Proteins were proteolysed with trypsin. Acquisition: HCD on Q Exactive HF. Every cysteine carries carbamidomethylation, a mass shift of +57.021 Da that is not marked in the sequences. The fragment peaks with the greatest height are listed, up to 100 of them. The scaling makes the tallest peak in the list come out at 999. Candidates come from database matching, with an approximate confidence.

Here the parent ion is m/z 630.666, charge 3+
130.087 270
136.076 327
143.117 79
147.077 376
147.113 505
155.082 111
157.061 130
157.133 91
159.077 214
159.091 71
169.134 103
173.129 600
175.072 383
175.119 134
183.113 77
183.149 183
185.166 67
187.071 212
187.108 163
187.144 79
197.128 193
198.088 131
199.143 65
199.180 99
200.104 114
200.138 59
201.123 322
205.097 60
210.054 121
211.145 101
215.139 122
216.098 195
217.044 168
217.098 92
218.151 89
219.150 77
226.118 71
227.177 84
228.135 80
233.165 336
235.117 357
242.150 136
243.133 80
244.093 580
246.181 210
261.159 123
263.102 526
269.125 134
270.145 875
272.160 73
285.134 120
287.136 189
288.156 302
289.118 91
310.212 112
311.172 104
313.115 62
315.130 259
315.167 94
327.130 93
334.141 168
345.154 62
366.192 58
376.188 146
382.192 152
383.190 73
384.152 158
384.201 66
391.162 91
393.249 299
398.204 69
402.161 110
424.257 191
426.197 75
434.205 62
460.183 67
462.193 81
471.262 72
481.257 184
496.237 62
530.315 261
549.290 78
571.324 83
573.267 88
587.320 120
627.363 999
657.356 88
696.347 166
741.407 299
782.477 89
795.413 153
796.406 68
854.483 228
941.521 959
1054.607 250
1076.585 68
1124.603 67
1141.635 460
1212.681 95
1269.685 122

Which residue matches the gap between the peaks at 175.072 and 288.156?
Gap 113.084: leucine or isoleucine (L/I), residue mass 113.084.

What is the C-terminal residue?
The residue is lysine (K).

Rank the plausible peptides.
SSIFDAGASISLNPHFVK
How sure: secure, 99%

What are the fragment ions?
130.087 y1-NH3 | 147.077 a2 | 147.113 y1 | 157.061 b2-H2O | 159.077 int(AS) | 173.129 int(SI-CO) | 175.072 b2 | 183.113 int(SI-H2O) | 187.071 int(DA) | 197.128 y3++ | 198.088 int(GAS-H2O) | 200.104 int(AGA) | 200.138 int(LN-CO) | 201.123 int(SI) | 216.098 int(GAS) | 228.135 int(LN) | 233.165 int(IF-CO) | 235.117 int(PH) | 244.093 int(DAG) | 246.181 y2 | 261.159 int(IF) | 263.102 int(FD) | 270.145 b3-H2O | 272.160 int(ASI) | 285.134 int(HF) | 287.136 int(AGAS) | 288.156 b3 | 315.130 int(DAGA) | 315.167 int(SLN) | 334.141 int(FDA) | 376.188 int(IFD) | 384.201 int(HFV) | 391.162 int(FDAG) | 393.249 y3 | 471.262 y8++ | 481.257 int(PHFV) | 530.315 y4 | 571.324 y10++ | 627.363 y5 | 741.407 y6 | 854.483 y7 | 941.521 y8 | 1054.607 y9 | 1124.603 y10-NH3 | 1141.635 y10 | 1212.681 y11 | 1269.685 y12

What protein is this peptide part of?
Glyceraldehyde-3-phosphate dehydrogenase 2 (gpd-2, P17329, Caenorhabditis elegans), residues 298 to 315 (other genes whose proteins hold it: 1).

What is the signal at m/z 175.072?
The signal at m/z 175.072 is annotated b2: the first 2 residues (SS), charge 1+.

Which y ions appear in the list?
y1, y2, y3, y4, y5, y6, y7, y8, y9, y10, y11 and y12.